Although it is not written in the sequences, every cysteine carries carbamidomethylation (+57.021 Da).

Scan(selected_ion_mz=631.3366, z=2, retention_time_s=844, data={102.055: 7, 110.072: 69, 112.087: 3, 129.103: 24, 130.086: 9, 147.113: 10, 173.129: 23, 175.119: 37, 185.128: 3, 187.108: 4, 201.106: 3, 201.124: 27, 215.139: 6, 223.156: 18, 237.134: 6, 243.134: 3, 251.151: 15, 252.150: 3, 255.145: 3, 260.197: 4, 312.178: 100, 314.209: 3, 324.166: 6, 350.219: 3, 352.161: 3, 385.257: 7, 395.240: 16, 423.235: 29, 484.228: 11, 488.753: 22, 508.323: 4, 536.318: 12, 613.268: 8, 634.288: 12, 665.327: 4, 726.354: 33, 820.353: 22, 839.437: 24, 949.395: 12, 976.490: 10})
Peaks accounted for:
mz,ion
175.119,y1
312.178,y2
484.228,y4
613.268,y5
726.354,y6
839.437,y7
976.490,y8
488.753,y8++
187.108,b2
423.235,b4
536.318,b5
395.240,a4
508.323,a5
215.139,internal-IE-CO
223.156,internal-HI-CO
237.134,internal-VH
243.134,internal-IE
251.151,internal-HI
324.166,internal-SVH
350.219,internal-VHI
102.055,E immonium
110.072,H immonium
112.087,R-NH3 immonium
Potential peptides: {"VSVHIIEGDHR": "99%"}
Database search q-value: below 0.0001
Precursor neutral mass: 1260.659 Da

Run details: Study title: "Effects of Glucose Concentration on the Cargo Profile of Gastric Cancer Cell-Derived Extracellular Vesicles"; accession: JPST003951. Sample species: Mus musculus. Experimental condition: strain: GAN-KP gastric cancer cells; material: extracellular vesicles from conditioned medium. The sample was digested using trypsin. Source instrument: Q Exactive.